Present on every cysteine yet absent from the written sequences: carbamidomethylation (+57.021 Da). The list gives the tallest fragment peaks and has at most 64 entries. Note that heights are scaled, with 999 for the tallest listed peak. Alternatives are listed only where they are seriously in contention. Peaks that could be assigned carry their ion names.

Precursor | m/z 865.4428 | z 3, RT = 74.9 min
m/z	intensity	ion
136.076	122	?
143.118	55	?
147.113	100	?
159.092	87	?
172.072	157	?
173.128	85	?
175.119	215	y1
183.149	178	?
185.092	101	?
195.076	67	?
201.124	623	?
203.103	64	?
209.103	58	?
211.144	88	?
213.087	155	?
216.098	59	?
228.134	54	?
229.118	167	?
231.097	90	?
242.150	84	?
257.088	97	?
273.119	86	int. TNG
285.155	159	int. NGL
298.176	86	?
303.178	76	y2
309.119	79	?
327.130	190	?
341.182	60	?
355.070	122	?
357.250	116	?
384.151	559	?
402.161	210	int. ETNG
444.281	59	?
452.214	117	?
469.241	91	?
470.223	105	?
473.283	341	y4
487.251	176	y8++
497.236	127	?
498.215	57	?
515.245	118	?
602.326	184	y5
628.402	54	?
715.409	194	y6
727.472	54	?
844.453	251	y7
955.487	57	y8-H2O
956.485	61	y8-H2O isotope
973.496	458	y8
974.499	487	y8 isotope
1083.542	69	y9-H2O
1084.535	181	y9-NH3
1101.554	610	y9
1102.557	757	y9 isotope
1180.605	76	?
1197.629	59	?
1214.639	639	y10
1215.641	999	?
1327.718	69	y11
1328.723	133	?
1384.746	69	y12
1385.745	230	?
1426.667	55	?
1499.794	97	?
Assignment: [+43.0058]-HLREMRETNGLLQEELEGLQR
Conf.: near certain
Elemental formula: C107H180N36O37S
Intensity explained: 47%
Protein's organism: Homo sapiens
Residues whose order the peaks leave open: H1-N9, G18-L19

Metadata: The sample was prepared from Homo sapiens. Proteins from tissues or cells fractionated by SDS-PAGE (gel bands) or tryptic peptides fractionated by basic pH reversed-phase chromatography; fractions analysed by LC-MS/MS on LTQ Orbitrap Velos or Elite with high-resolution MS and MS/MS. Sample conditions: clinical group: histologically normal; time: fetal; material: ovary; extract: SDS-PAGE gel protein fractionation; method: gel fractionation, LTQ Orbitrap Velos; fraction: 09. The method of fragmentation was HCD.